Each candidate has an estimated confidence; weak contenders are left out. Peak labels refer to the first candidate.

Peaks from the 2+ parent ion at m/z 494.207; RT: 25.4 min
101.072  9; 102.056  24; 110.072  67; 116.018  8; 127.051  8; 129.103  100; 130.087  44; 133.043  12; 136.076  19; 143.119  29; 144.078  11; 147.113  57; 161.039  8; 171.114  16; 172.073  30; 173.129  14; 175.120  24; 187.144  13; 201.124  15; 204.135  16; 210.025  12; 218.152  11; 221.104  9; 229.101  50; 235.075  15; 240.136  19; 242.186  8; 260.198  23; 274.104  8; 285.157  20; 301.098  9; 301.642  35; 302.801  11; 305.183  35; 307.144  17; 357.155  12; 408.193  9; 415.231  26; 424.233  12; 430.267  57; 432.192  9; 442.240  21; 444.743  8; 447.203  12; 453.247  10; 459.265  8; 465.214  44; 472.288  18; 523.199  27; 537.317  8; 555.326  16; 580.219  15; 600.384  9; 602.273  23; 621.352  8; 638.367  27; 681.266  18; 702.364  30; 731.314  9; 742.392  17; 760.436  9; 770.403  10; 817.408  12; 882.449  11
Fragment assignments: 129.103 is y1-H2O, 110.072 is imm. H, 147.113 is y1, 229.101 is a2, 130.087 is y1-NH3, 465.214 is y4, 301.642 is y5^2, 523.199 is b4, 102.056 is imm. E, 602.273 is y5, 681.266 is b6, 307.144 is y2, 580.219 is b5, 357.155 is y6-H2O^2, 447.203 is y4-H2O, 133.043 is imm. C(cam), 408.193 is y3, 731.314 is y6, 116.018 is a1
Rank 1: C[+39.9949]IEHGTC[+57.0215]K
Chance of being right: 0.75
Measured neutral mass: 986.399 Da

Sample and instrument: The study's record names Mus musculus and Rattus norvegicus. Digestion of the proteins employed trypsin. Fragmentation technique: HCD.